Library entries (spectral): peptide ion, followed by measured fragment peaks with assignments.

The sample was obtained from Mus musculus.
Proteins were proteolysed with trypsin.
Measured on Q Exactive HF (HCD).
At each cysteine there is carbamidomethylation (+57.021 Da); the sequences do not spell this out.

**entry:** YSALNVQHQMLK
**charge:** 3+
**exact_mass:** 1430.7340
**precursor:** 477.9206
MZ|int|annotation
997.528|5|y8
883.484|4|y7
874.485|2|
873.484|2|
851.419|2|
784.414|5|y6
767.386|3|y6-NH3
766.405|3|
746.380|6|
738.335|2|
675.343|3|
656.356|8|y5
607.297|3|
519.297|4|y4
510.250|2|internal-HQML
502.269|4|y4-NH3
501.286|2|y4-H2O
397.166|2|internal-HQM
394.184|2|internal-QHQ
391.238|2|y3
379.156|2|
377.158|5|
373.191|2|internal-QML
304.162|5|
304.130|3|b3-H2O
299.172|3|internal-ALN
272.161|3|internal-SAL
266.125|7|internal-QH
260.197|4|y2
251.103|5|b2
249.098|4|
244.166|3|
240.135|3|
233.092|8|b2-H2O
228.134|8|internal-LN
227.139|2|
223.108|15|a2
211.108|2|
201.124|6|
197.129|7|
186.124|6|
185.129|3|internal-AL
183.149|2|
183.113|2|
180.102|3|
178.086|9|
175.119|7|
173.129|2|
169.097|2|
159.077|5|internal-SA
157.134|9|internal-AL-CO
147.113|14|y1
147.044|4|
143.118|3|
141.102|3|
141.066|2|internal-SA-H2O
136.076|100|immonium Y
131.082|6|internal-SA-CO
130.087|11|y1-NH3
129.103|23|y1-H2O
129.066|4|
120.081|5|
119.050|14|
110.072|9|immonium H
//
Conf.: 0.99

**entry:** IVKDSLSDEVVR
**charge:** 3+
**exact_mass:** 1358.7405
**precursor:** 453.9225
MZ|int|annotation
1019.503|18|y9
904.475|8|y8
795.401|89|
708.369|49|
704.359|41|y6
686.349|6|y6-H2O
637.332|23|
631.397|10|
617.327|31|y5
586.297|6|
543.316|6|b5
524.247|27|
518.313|10|
517.311|9|
515.320|15|a5
502.299|47|y4
484.289|17|y4-H2O
416.251|17|
407.102|7|
405.109|10|
395.205|23|
373.256|40|y3
332.109|7|internal-SDE
331.161|6|internal-KDS
298.141|8|
278.061|6|
276.156|16|
276.065|13|
274.188|28|y2
258.145|28|
257.161|16|y2-NH3
254.150|15|
245.077|12|
244.130|10|
240.134|8|
226.119|8|
217.082|7|
215.139|9|
213.160|7|b2
203.067|8|
201.124|18|
197.129|7|
187.144|80|
185.165|34|a2
185.056|9|
183.113|23|
175.119|68|y1
175.072|6|
173.129|20|
169.134|6|
159.077|6|
158.093|12|y1-NH3
157.134|7|
157.061|11|
147.113|19|
143.118|10|
142.123|6|
136.076|13|
133.061|12|
133.043|10|
130.087|17|
129.103|100|
120.081|27|
110.072|11|
//
Conf.: 0.99

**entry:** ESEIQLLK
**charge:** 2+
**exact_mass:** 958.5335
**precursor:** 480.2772
MZ|int|annotation
888.449|9|
830.501|7|y7
761.371|7|
743.467|9|y6
725.458|10|y6-H2O
637.342|18|
614.426|28|y5
587.388|7|
576.289|9|
520.263|7|
501.340|29|y4
484.313|40|y4-NH3
483.329|13|y4-H2O
423.188|7|
413.203|13|
373.282|30|y3
371.192|8|internal-EIQ
355.234|22|internal-IQL
353.182|26|internal-EIQ-H2O
328.114|13|b3-H2O
260.197|38|y2
242.187|7|y2-H2O
242.150|40|
240.134|9|
235.119|8|
229.130|10|
225.123|11|
217.082|8|b2
215.139|7|
214.155|11|
211.144|20|
210.545|9|
207.113|12|
204.135|10|
201.124|10|
199.181|26|
199.071|23|b2-H2O
197.129|30|
191.118|11|
189.087|20|a2
187.144|13|
187.108|9|
186.124|9|
183.149|23|
181.098|12|
181.061|13|
175.119|63|
173.129|37|
171.149|10|
171.113|12|
171.077|30|
159.092|8|
158.093|18|
147.113|74|y1
143.118|20|
136.076|53|
130.087|53|y1-NH3
130.050|11|
129.103|100|y1-H2O
126.055|32|
120.081|86|
115.087|10|
112.087|8|
110.072|41|
//
Conf.: 0.95
Could also be: DTEIQLLK, 0.05

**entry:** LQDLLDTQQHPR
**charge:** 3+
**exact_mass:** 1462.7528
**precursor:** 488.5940
MZ|int|annotation
994.509|21|y8
881.424|56|y7
864.400|10|y7-NH3
788.338|8|
766.397|37|y6
716.412|11|
701.311|9|
665.350|12|y5
637.404|20|
633.285|7|
612.372|17|
602.327|11|
564.246|15|
540.352|29|
537.290|26|y4
520.265|7|y4-NH3
499.289|9|
493.209|9|
471.294|7|
443.299|16|
441.216|7|y7 2+
412.256|10|
409.231|29|y3
394.246|11|
357.177|17|b3
314.171|11|
274.188|37|
272.172|74|y2
271.176|11|
262.086|9|
258.145|10|
255.145|11|y2-NH3
244.093|13|
242.150|15|b2
232.112|14|
229.119|36|
227.049|7|
226.083|8|
225.124|11|b2-NH3
215.139|10|
208.097|12|
201.124|85|
199.181|12|
186.124|16|
183.113|9|
175.119|81|y1
173.129|8|
171.113|14|
167.093|12|
159.092|14|
158.093|11|y1-NH3
147.113|30|
143.118|34|
141.102|9|
136.076|39|
133.043|9|
131.118|39|
130.087|25|
129.103|100|
126.055|7|
120.081|32|
119.082|27|
115.087|7|
110.072|35|immonium H
//
Conf.: 0.99

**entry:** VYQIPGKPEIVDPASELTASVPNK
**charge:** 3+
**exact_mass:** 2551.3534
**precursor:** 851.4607
MZ|int|annotation
1340.730|7|b12 isotope
1339.729|6|b12
1328.671|5|y13
1220.618|4|
1213.645|14|y12
1045.555|11|y10
1004.543|7|
958.522|5|y9
836.453|38|
829.480|8|y8
739.362|4|
721.426|18|
716.395|16|y7
670.343|4|
652.332|5|
622.357|22|internal-PGKPEI
615.347|10|y6
581.294|5|
554.284|13|internal-PEIVD
544.310|10|y5
509.273|9|internal-PGKPE
504.283|8|b4
498.256|6|internal-PASEL
476.288|4|a4
457.278|11|y4
439.254|5|internal-PEIV
429.246|9|
396.261|4|internal-IPGK
391.198|80|b3
385.172|8|internal-PASE
367.161|4|
358.209|100|y3
341.181|11|y3-NH3
340.199|6|y3-H2O
340.187|9|internal-PEI
323.172|4|
292.129|22|internal-YQ
284.125|4|internal-DPA
283.177|43|internal-PGK
280.166|4|
263.139|29|b2
261.156|14|y2
256.129|5|internal-PAS
244.129|5|y2-NH3
242.150|6|internal-QI
242.114|4|
238.119|4|internal-PAS-H2O
235.144|40|a2
230.114|4|
227.103|12|internal-PE
226.119|5|
214.155|15|internal-QI-CO
213.087|6|internal-DP
212.103|19|internal-PN
199.108|4|internal-PE-CO
197.129|9|internal-VP
196.145|4|
186.124|12|internal-GK
169.097|9|internal-PA
147.113|7|y1
141.102|8|internal-PA-CO
136.076|36|immonium Y
129.103|31|y1-H2O
129.066|4|
//
Conf.: 0.99